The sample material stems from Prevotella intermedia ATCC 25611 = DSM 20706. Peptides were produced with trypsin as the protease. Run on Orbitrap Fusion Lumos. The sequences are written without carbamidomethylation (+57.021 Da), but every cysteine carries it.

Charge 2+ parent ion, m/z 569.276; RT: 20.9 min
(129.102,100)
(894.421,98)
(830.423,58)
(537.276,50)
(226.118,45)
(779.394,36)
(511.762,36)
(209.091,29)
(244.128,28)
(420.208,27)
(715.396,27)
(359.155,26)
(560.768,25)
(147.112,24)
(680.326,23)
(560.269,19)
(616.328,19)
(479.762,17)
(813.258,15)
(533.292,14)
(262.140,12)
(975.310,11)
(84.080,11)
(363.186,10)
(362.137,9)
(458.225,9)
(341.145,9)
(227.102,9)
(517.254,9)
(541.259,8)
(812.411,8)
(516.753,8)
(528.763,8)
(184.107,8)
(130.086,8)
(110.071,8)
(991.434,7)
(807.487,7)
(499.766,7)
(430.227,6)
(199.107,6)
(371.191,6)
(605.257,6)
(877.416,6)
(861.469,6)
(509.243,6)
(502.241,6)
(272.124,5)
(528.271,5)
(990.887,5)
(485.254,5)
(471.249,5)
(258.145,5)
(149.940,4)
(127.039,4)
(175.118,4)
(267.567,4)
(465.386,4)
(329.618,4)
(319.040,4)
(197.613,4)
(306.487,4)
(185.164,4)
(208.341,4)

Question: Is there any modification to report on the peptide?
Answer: Yes, it has oxidation on M5.

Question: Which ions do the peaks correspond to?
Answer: y1-H2O 129.10, y8 894.42, y8-CH4SO 830.42, precursor-CH4SO^2 537.28, b2-H2O 226.12, y7 779.39, y9^2 511.76, b2 244.13, y4 420.21, y7-CH4SO 715.40, b3 359.16, precursor-H2O^2 13C 560.77, y1 147.11, y6 680.33, precursor-H2O^2 560.27, y6-CH4SO 616.33, y9-CH4SO^2 479.76, y5 533.29, y2 262.14, immonium K-NH3 84.08, y3 363.19, int. DVM[Oxidation] 362.14, b4 458.23, b3-H2O 341.15, b2-NH3 227.10, b5-CH4SO 541.26, b8-CH4SO 812.41, y1-NH3 130.09, b9 991.43, a4 430.23, b5 605.26, y5-H2O^2 258.15

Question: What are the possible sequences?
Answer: DKDVM[Oxidation]LGTDK [99%]

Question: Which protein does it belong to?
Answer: Zinc metalloprotease (rseP, A0A2D3LJ15), residues 163 to 172; it is shared, with other genes numbering 2.

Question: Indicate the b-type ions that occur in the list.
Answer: b2, b3, b4, b5 and b9.